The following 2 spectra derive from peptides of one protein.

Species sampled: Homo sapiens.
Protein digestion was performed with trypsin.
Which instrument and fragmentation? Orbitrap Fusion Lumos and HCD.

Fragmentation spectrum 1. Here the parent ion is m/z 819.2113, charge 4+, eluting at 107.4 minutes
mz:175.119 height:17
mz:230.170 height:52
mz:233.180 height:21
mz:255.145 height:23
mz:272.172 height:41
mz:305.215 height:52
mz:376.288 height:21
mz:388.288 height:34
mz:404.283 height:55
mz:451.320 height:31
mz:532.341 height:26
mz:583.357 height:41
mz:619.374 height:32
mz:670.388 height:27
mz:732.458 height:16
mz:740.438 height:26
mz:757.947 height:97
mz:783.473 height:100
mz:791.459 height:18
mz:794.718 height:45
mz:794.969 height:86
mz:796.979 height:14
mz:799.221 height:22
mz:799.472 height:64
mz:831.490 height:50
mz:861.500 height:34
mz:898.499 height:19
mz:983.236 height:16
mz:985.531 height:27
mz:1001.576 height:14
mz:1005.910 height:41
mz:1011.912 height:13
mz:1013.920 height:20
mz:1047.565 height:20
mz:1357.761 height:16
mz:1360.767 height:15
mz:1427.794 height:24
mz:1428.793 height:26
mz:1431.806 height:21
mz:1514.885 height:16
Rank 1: [+304.2071]-VQSLEGEK[+304.2071]LS[+79.9663]PK[+304.2071]SDISPLTPR
Confidence in the match: 0.99
Peak identities:
* 175.119 = y1
* 255.145 = y2-17
* 272.172 = y2
* 305.215 = intact tag
* 376.288 = a1
* 404.283 = b1
* 532.341 = b2
* 583.357 = y5
* 619.374 = b3
* 670.388 = y6
* 732.458 = b4
* 740.438 = b8(2+)
* 757.947 = y11(2+)
* 783.473 = y7
* 794.718 = parent-98(4+)
* 794.969 = parent-98(4+)+i
* 796.979 = b9(2+)
* 831.490 = b10-98(2+)
* 861.500 = b5
* 898.499 = y8
* 985.531 = y9
* 1047.565 = b7
* 1514.885 = y11

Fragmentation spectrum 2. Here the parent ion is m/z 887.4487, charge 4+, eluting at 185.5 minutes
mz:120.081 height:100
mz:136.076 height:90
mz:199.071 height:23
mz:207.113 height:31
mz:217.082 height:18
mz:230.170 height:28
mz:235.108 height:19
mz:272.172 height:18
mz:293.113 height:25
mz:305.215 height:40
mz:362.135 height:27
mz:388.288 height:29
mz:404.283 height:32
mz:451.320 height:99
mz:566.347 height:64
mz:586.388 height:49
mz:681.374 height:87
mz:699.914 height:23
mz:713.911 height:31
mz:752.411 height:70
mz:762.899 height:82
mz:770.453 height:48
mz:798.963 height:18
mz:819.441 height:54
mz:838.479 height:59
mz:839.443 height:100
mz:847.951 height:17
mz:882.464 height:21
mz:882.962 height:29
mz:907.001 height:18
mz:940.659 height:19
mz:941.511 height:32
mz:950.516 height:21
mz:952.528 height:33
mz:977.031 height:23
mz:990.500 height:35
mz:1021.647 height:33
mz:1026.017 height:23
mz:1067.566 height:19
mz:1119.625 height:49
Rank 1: [+304.2071]-VLS[+79.9663]PLRS[+79.9663]PPLIGSESAYESFLSADDK[+304.2071]
Confidence in the match: 0.99
Peak identities:
* 120.081 = immonium F
* 136.076 = immonium Y
* 199.071 = int(SE-18)
* 207.113 = int(AY-28)
* 217.082 = int(SE)
* 235.108 = int(AY)
* 293.113 = int(YE)
* 305.215 = intact tag
* 404.283 = b1
* 451.320 = y1
* 566.347 = y2
* 586.388 = b3-98
* 681.374 = y3
* 713.911 = b10-98(2+)
* 752.411 = y4
* 762.899 = b10(2+)
* 770.453 = b11-98(2+)
* 798.963 = b12-98(2+)
* 819.441 = b11(2+)
* 839.443 = y5
* 847.951 = b12(2+)
* 882.464 = b13-18(2+)
* 882.962 = b13-17(2+)
* 907.001 = b14-98(2+)
* 950.516 = b15-98(2+)
* 952.528 = y6
* 990.500 = b15-18(2+)
* 1026.017 = b16-18(2+)
* 1067.566 = b17-98(2+)
* 1119.625 = b7-98

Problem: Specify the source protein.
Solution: Microtubule-associated protein 1B (MAP1B, P46821).